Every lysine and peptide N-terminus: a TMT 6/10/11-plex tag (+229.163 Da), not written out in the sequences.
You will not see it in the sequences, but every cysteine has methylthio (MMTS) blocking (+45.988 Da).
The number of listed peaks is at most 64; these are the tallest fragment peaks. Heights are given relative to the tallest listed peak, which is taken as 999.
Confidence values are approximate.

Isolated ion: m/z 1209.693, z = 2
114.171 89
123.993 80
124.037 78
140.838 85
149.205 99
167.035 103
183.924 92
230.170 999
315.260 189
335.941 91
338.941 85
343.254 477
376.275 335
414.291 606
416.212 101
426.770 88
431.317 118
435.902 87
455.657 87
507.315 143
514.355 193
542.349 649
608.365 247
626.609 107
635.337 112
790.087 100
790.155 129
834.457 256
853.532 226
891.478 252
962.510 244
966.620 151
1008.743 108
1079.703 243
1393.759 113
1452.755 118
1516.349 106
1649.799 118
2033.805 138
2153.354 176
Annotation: 376.275 -> y(1) | 507.315 -> y(2) | 608.365 -> y(3) | 834.457 -> y(5) | 891.478 -> y(6) | 962.510 -> y(7) | 1452.755 -> y(11) | 343.254 -> b(1) | 414.291 -> b(2) | 542.349 -> b(3) | 853.532 -> b(6) | 966.620 -> b(7) | 1079.703 -> b(8) | 315.260 -> a(1) | 514.355 -> a(3) | 230.170 -> tag ion
Match: IAQPTLLLYVDAGPETMK
Est. probability: 99%
Could also be: none
Modifications: only the fixed ones; Molecular formula: C105[13C]8H186N22[15N]2O31S; Cleavages seen: 12 of 17; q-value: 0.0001; Source protein: Adenylate kinase 1 (AK1, A0A5F9D3K5); Residues: 125-142; Taxon: Oryctolagus cuniculus; Measured neutral mass: 2417.371 Da; Residues whose order the peaks leave open: P4-L6, Y9-D11, P14-E15

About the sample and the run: The sample was sourced from Oryctolagus cuniculus. Sample details: strain: New Zealand White; material: left ventricular myocardium; tmt channels: daunorubicin-treated and saline control, 3 animals each. Enzyme: trypsin. Instrument: Q Exactive (fragmentation by HCD).